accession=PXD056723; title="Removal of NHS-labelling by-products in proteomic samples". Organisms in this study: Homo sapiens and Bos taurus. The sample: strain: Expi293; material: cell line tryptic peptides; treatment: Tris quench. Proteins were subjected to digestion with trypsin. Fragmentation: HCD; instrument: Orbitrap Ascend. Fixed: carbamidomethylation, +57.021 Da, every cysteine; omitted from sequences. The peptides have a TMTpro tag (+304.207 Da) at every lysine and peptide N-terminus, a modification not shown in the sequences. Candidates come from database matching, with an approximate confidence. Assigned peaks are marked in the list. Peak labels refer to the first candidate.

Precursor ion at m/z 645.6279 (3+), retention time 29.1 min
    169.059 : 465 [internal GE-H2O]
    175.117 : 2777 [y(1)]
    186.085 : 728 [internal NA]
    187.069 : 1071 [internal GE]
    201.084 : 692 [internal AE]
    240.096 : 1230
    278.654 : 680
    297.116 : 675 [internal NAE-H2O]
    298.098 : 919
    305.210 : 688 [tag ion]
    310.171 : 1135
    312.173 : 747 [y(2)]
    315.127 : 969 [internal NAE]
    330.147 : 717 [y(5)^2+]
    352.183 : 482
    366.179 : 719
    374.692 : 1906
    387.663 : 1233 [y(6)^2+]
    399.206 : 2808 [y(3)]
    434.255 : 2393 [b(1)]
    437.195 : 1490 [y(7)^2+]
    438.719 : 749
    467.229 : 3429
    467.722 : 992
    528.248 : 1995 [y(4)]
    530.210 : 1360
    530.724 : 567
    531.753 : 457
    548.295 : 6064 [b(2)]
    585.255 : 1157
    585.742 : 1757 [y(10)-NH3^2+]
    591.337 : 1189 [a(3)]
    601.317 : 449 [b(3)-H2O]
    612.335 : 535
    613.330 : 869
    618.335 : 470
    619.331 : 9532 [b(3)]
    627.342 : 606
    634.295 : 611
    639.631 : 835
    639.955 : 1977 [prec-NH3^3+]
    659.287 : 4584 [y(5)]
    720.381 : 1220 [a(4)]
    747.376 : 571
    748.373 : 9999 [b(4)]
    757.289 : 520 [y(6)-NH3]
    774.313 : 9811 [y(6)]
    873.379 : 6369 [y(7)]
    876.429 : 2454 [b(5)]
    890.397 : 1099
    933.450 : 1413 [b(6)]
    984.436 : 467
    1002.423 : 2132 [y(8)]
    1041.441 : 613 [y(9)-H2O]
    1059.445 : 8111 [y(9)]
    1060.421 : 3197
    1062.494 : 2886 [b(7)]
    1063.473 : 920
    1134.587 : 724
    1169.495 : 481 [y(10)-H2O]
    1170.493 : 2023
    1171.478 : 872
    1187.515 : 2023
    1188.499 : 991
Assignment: ENAEQGEVDMESHR
Estimated confidence: 0.99
Close rivals: none found
Formula: C71[13C]7H124N22[15N]2O31S; Theoretical neutral mass: 1933.8761 Da; Mass error: -7.3 ppm; Backbone bonds with an ion: 13 of 13; Source protein: CD99 antigen (CD99, P14209); Species: Homo sapiens; Stretches of unproven order: none